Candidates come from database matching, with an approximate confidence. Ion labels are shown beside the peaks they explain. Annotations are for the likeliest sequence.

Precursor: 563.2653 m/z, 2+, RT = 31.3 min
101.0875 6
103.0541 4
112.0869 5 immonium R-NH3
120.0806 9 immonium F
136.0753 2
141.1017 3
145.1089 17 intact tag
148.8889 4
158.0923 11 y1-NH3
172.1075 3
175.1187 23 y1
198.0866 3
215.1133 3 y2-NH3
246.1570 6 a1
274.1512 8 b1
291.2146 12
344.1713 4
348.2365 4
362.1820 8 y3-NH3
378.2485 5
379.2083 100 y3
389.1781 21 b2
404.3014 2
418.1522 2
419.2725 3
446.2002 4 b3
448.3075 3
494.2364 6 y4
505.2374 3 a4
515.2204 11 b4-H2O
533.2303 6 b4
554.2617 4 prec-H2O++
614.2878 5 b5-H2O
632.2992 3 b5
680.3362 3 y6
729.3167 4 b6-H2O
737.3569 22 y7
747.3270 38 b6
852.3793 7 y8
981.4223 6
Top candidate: [+144.1021]-Q[+0.9840]DGSVDFGR (confidence 99%)
Modified residues: an iTRAQ 4-plex tag on the N-terminus and deamidation on Q1 | Formula: C44[13C]3H72N13[15N]O18 | Monoisotopic mass: 1124.5220 Da | Bond coverage: 7 of 8 | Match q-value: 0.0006 | From protein: Fibrinogen beta chain (FGB, P02675) | Protein positions: 286-294 | Species: Homo sapiens | Observed mass: 1124.516 Da

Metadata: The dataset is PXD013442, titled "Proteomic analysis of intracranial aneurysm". The sample was obtained from Homo sapiens. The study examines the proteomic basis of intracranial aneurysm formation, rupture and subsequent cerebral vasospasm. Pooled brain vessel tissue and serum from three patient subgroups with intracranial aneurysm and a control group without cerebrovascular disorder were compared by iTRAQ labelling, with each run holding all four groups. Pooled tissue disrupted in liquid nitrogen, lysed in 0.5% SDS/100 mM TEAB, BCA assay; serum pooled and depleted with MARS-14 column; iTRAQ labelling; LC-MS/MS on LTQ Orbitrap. Recorded for this sample: material: brain vessel tissue; groups in itraq mix: control and three intracranial aneurysm subgroups (pooled). The peptides come from proteins digested with trypsin. The instrument was LTQ Orbitrap, and the fragmentation method was HCD.